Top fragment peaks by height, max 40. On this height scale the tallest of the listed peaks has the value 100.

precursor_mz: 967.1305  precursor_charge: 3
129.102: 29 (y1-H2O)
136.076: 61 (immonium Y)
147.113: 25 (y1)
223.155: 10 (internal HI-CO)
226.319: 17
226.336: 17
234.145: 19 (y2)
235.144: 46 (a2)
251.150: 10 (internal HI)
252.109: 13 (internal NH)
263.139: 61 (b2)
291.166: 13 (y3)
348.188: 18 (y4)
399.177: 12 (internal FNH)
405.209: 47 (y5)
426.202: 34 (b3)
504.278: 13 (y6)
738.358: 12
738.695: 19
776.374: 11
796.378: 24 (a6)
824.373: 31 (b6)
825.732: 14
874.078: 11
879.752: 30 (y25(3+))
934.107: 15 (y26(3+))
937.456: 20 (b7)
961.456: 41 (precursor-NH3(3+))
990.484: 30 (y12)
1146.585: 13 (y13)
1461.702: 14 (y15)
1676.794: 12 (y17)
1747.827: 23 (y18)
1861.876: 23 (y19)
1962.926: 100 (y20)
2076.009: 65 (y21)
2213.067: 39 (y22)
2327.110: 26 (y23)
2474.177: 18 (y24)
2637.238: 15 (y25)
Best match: VYYFNHITNASQWERPSGGSTVGGGSK
Probability correct: 99%
Modifications: none
Elemental formula: C128H187N37O41
Calculated mass: 2898.3685 Da
Mass error: +0.4 ppm
Cleavages seen: 19 of 26
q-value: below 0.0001
Residues whose order the peaks leave open: S11-Q12, W13-E14, P16-T21

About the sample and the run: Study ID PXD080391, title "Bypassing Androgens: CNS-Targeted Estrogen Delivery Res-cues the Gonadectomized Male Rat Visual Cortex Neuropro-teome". The sample analysed here came from Rattus norvegicus. Sample conditions: strain: Brown Norway; material: visual cortex; treatment: orchiectomy. Proteins were digested with trypsin. Instrument = Orbitrap Exploris 480.